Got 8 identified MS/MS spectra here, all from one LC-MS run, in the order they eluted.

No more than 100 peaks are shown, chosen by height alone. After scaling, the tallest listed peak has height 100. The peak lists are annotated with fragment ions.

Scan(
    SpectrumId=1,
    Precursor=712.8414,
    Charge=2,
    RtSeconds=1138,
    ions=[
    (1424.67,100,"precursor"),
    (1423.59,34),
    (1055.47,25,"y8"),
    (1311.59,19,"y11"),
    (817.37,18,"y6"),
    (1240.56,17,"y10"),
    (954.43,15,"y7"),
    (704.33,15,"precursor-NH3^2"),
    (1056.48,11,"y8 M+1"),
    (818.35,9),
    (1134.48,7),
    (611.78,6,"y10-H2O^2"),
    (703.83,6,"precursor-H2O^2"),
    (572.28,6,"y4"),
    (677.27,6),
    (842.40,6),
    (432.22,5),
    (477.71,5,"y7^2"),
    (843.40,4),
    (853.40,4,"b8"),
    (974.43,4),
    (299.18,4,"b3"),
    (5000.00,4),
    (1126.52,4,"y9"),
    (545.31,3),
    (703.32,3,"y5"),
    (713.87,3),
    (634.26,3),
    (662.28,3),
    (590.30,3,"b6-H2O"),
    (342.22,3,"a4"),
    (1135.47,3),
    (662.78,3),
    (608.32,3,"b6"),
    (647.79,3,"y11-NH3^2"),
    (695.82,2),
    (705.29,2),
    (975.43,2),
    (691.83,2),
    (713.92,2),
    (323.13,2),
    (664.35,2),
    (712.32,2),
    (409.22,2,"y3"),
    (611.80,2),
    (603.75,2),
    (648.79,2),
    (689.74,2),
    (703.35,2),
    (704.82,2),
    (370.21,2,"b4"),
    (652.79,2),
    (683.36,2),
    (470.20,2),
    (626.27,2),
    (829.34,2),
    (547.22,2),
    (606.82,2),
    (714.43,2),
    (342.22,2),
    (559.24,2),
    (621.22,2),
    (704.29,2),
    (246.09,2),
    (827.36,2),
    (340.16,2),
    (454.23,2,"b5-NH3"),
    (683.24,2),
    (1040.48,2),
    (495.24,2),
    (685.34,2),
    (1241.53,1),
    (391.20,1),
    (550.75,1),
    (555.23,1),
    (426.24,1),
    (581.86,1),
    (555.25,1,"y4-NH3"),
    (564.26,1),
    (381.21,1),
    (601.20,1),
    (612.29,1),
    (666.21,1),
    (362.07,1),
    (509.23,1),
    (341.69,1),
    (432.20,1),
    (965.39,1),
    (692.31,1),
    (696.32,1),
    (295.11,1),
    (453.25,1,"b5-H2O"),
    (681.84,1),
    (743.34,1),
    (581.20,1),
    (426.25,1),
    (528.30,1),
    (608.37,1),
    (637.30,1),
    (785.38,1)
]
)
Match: IANATHNMYAYR
How sure: 99%
Not ruled out: none close

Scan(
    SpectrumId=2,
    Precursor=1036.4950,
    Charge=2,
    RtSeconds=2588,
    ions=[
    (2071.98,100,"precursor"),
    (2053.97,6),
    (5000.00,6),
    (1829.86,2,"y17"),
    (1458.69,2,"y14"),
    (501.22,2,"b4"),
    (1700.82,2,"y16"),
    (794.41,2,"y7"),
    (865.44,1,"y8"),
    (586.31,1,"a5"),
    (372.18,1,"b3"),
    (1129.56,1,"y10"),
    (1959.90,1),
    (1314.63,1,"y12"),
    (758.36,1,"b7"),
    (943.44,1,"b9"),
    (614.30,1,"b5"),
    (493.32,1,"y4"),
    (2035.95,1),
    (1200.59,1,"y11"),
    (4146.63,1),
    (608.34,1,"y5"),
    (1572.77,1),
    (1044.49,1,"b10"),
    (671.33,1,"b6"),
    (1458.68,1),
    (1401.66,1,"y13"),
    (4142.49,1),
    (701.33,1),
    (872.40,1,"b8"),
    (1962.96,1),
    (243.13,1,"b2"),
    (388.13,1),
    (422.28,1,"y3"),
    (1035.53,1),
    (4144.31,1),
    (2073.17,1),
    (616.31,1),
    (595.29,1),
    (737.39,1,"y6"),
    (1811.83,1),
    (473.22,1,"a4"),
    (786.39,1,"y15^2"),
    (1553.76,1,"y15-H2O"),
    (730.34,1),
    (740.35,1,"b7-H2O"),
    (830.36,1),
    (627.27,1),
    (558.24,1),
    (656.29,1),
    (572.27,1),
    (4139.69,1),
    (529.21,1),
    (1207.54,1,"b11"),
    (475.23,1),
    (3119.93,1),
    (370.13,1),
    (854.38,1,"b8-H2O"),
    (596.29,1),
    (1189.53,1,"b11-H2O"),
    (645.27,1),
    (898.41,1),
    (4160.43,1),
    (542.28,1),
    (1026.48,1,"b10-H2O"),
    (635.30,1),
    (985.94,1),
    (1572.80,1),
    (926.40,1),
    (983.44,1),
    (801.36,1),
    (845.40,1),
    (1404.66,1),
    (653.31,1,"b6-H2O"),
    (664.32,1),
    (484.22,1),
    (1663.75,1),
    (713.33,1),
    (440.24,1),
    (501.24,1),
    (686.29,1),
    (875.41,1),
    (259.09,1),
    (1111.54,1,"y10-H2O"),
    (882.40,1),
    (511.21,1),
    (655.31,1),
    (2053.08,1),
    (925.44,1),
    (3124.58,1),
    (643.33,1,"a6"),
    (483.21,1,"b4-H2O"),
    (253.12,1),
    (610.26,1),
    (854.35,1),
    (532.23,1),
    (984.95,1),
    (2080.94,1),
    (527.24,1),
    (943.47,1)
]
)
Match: IEEELGSNATYAGEDAFKK
How sure: 90%
Not ruled out: none close

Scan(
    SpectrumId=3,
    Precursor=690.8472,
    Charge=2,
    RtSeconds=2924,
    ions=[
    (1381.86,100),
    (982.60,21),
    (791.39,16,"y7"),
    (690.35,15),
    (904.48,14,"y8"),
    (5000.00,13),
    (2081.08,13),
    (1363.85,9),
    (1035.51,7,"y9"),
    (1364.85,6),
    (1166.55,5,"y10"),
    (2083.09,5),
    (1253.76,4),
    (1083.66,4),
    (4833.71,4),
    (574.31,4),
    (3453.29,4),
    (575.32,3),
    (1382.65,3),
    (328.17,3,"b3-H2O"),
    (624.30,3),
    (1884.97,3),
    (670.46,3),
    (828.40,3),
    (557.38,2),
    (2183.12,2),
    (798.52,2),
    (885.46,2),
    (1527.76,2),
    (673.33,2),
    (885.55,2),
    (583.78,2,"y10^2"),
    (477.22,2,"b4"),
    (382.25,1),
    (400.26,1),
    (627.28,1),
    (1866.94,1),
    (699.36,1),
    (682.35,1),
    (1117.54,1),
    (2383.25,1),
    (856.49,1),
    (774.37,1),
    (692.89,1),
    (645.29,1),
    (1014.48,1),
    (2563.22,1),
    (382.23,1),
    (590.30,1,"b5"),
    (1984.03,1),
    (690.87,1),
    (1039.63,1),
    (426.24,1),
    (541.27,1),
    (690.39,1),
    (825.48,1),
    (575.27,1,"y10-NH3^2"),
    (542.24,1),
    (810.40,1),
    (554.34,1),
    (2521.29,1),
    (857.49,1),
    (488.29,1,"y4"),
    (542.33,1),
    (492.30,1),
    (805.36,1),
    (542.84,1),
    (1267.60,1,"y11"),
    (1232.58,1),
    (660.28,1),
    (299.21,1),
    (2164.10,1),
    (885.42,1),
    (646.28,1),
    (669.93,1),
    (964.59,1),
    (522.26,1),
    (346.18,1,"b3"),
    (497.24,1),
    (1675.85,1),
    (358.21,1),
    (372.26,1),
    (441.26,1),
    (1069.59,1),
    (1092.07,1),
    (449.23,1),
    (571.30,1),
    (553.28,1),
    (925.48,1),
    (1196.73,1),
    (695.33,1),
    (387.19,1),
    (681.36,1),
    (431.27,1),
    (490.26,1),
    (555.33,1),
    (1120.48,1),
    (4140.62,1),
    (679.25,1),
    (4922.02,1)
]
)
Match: LTMMLTDSNNIK
How sure: 90%
Not ruled out: none close

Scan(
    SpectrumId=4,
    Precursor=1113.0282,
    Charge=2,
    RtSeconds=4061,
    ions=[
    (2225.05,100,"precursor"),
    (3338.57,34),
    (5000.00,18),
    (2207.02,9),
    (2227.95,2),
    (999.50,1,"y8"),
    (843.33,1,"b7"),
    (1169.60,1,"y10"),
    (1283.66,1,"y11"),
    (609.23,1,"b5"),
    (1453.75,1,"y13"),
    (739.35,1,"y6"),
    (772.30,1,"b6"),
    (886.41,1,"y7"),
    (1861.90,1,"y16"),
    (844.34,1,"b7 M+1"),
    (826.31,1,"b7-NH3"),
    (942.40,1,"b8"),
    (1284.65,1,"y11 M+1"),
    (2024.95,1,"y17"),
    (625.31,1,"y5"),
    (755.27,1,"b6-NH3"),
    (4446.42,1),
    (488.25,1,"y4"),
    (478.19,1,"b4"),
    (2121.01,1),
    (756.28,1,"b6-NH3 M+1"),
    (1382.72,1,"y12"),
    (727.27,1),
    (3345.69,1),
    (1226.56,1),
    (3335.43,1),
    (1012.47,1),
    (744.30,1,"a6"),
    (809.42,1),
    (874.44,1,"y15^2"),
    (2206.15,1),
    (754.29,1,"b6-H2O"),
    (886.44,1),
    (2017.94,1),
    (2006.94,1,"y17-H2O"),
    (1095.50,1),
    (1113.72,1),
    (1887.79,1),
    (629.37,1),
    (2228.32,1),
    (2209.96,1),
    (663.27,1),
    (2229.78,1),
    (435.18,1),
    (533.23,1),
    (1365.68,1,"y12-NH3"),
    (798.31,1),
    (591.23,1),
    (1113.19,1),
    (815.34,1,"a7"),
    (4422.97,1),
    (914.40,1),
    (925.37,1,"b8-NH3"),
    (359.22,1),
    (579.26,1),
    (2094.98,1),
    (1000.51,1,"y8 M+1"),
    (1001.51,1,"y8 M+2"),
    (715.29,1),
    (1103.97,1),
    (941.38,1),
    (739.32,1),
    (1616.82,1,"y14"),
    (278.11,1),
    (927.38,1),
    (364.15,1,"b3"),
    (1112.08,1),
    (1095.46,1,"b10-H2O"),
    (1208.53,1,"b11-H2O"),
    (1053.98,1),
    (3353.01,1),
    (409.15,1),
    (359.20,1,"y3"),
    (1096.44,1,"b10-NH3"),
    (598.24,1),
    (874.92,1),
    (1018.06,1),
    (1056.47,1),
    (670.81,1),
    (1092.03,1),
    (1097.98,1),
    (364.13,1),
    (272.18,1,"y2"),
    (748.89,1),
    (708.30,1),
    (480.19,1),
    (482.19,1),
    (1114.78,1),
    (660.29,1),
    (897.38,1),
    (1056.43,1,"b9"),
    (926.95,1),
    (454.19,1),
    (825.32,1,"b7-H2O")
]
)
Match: EAYNMYAVNGILFNHESPR
How sure: 90%
Not ruled out: none close

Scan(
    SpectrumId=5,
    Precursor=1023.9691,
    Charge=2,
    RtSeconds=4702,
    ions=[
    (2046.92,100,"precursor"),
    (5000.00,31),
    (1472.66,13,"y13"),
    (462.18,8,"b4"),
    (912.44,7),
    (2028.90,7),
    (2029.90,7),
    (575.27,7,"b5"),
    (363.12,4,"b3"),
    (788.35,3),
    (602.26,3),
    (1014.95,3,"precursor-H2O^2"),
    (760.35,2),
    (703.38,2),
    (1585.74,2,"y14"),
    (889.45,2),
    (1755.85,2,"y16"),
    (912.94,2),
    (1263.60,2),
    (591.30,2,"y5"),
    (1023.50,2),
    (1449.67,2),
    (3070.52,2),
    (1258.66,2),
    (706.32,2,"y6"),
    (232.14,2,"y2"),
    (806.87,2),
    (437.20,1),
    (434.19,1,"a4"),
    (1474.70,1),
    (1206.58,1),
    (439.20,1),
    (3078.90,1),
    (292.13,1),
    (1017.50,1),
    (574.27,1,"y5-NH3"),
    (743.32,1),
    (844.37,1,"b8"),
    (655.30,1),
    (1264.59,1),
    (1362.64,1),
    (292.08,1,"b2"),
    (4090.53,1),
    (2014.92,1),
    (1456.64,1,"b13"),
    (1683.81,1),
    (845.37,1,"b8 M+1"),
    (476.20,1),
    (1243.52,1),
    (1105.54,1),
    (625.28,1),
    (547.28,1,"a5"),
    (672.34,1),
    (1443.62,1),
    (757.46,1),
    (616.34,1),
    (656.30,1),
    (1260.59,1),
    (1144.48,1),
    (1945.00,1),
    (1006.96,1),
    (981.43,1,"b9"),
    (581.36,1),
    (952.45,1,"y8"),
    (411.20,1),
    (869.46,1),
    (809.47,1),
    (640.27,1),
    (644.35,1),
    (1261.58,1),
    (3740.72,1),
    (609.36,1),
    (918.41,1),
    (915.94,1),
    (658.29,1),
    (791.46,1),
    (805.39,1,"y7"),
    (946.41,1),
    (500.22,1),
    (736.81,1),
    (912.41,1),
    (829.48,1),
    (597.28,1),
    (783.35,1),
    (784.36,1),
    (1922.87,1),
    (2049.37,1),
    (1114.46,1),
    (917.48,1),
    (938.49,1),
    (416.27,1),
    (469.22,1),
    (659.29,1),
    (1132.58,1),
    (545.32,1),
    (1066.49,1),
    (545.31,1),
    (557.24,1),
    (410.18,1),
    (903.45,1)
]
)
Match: C[Carbamidomethyl]MAVIPDGHNFVDMLDGR
How sure: 90%
Not ruled out: none close

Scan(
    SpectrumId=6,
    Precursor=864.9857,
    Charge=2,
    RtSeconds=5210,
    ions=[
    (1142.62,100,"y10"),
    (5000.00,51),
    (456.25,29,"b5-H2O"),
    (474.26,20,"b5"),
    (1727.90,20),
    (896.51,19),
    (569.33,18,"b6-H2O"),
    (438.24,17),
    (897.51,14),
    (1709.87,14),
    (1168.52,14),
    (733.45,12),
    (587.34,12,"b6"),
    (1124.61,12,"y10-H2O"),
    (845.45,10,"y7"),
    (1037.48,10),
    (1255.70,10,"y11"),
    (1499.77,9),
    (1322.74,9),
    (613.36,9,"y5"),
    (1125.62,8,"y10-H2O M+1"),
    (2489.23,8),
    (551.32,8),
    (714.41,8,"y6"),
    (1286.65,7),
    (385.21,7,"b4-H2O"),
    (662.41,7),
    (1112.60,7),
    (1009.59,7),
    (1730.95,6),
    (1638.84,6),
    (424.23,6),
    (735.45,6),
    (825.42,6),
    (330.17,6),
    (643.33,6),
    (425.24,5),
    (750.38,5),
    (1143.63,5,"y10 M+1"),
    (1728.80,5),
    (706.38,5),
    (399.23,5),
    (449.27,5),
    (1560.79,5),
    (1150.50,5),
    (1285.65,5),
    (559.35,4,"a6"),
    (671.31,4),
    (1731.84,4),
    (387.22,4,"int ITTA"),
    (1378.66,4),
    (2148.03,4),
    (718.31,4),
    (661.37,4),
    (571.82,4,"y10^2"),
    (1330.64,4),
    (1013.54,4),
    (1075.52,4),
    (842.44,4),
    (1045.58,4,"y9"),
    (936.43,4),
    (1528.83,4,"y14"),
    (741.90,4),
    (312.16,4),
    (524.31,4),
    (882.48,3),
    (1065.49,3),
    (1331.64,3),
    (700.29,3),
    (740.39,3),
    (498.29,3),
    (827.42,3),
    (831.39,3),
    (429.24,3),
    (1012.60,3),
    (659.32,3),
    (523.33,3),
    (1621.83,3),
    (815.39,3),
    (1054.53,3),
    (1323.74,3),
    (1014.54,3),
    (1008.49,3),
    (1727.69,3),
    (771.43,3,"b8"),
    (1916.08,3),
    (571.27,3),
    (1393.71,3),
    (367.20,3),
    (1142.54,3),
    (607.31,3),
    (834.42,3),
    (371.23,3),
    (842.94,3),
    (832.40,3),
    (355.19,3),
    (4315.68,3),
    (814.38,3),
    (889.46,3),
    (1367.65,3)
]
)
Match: SITTALPSLMTPLIDR
How sure: 99%
Not ruled out: none close

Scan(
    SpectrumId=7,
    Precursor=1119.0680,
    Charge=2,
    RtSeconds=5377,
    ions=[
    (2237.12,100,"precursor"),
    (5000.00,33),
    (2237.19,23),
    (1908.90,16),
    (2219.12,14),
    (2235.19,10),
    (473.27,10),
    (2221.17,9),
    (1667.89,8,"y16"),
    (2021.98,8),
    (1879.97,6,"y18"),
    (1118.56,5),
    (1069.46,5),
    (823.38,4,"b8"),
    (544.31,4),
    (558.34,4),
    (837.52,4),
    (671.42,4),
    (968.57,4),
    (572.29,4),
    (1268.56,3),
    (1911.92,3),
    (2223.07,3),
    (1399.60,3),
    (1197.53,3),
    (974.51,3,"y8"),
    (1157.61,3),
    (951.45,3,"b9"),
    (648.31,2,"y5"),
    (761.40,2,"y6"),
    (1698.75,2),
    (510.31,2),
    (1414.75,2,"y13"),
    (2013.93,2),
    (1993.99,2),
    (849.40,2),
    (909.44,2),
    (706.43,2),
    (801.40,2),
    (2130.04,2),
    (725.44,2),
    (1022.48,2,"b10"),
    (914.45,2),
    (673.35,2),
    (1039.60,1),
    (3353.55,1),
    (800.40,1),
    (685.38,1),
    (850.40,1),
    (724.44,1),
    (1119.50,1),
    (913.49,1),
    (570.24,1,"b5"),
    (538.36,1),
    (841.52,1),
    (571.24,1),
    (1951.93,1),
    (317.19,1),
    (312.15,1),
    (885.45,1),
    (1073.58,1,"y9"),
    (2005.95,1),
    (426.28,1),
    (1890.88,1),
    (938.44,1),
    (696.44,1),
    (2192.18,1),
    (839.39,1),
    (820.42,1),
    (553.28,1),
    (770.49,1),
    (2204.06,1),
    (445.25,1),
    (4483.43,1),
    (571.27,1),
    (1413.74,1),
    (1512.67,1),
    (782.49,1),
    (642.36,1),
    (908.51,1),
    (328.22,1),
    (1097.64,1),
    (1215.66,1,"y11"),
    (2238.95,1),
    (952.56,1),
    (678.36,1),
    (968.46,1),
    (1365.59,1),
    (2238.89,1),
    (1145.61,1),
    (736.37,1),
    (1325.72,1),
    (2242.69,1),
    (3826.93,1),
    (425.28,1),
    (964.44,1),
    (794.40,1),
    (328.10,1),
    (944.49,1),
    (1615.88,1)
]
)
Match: LEDPDPGVQAAAVNVIC[Carbamidomethyl]ELAR
How sure: 90%
Not ruled out: none close
Probably mixed in: TLLPIWLMAQC[Carbamidomethyl]DSYAPAASK, charge 2, m/z 1118.56; its peaks: 328.22 is b3; 473.27 is y5; 538.36 is b5; 544.31 is y6; 724.44 is b6; 794.40 is y8; 837.52 is b7; 968.57 is b8; 1039.60 is b9; 1069.46 is y10; 1268.56 is y12; 1399.60 is y13; 1698.75 is y15; 1908.90 is y17; 2021.98 is y18

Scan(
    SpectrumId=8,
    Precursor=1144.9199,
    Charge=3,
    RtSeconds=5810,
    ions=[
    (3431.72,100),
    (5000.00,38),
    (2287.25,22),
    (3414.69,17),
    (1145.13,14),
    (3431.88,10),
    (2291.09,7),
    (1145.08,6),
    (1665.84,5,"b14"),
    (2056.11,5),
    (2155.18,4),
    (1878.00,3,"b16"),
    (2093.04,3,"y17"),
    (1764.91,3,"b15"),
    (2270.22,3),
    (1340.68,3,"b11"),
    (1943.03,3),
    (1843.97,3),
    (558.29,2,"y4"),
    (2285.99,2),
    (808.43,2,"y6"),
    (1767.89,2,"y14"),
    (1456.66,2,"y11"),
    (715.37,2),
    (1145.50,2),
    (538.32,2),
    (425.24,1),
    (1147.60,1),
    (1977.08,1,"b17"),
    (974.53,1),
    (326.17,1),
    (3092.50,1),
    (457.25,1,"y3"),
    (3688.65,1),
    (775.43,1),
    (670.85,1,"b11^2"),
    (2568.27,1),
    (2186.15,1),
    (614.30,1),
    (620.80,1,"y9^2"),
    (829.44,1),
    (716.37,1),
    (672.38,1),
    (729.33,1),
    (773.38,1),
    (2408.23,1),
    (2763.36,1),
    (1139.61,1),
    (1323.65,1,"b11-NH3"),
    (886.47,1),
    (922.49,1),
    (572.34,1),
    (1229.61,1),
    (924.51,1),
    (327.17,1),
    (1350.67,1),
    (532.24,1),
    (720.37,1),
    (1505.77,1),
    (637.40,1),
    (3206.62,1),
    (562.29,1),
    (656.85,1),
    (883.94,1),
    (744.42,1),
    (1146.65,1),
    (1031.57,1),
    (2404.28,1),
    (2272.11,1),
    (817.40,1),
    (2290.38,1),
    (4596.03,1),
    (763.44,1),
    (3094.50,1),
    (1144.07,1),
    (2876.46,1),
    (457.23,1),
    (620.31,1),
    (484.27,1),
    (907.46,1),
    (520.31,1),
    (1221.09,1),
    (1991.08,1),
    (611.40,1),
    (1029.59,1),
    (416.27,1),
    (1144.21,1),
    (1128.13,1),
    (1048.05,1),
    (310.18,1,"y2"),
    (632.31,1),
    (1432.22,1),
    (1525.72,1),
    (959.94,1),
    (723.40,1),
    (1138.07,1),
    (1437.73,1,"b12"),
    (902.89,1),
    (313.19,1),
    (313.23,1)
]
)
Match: QIITEYIQHDVPLDVLVTDMDWHITFYK
How sure: 90%
Not ruled out: none close

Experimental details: The sample originates from Adineta vaga. Experimental condition: material: whole animal soluble protein extract. enzyme=trypsin. These spectra were measured on timsTOF Pro.